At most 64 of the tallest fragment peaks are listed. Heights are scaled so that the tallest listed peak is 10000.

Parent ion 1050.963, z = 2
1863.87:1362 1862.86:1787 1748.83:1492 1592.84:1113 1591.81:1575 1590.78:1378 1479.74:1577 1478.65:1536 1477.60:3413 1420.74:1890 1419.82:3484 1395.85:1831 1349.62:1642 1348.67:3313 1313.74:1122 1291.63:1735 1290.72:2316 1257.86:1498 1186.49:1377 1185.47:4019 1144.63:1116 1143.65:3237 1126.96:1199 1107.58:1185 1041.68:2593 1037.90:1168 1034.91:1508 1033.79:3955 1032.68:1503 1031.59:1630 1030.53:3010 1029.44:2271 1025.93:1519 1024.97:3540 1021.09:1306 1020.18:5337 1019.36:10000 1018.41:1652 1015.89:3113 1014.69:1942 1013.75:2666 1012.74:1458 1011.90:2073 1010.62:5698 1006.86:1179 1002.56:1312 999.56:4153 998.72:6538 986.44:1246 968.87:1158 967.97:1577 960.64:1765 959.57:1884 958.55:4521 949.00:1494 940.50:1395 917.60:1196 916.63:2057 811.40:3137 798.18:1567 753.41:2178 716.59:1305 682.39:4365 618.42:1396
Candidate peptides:
1. THNSALEYNIFEGM[+15.9949]EC[+71.0371]R (favoured)
Fragment ions: 682.39 is y5; 753.41 is b7; 811.40 is y6; 916.63 is b8; 917.60 is b8 M+1; 940.50 is y7-18; 958.55 is y7; 959.57 is y7 M+1; 1002.56 is a9; 1030.53 is b9; 1031.59 is b9 M+1; 1143.65 is b10; 1144.63 is b10 M+1; 1185.47 is y9; 1186.49 is y9 M+1; 1290.72 is b11; 1291.63 is b11 M+1; 1348.67 is y10; 1349.62 is y10 M+1; 1419.82 is b12; 1420.74 is b12 M+1; 1477.60 is y11; 1478.65 is y11 M+1; 1590.78 is y12; 1591.81 is y12 M+1; 1748.83 is y14; 1862.86 is y15; 1863.87 is y15 M+1

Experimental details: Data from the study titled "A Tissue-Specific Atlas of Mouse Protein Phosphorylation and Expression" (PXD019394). Sampled organism(s): Mus musculus. Sample conditions: run type: fraction series; material: brain; extract: whole proteome, in-gel tryptic digest; fraction: 7. The protease here was trypsin. Instrument: LTQ Orbitrap; fragmentation: CID. Fragment m/z values are accurate only to about 0.5.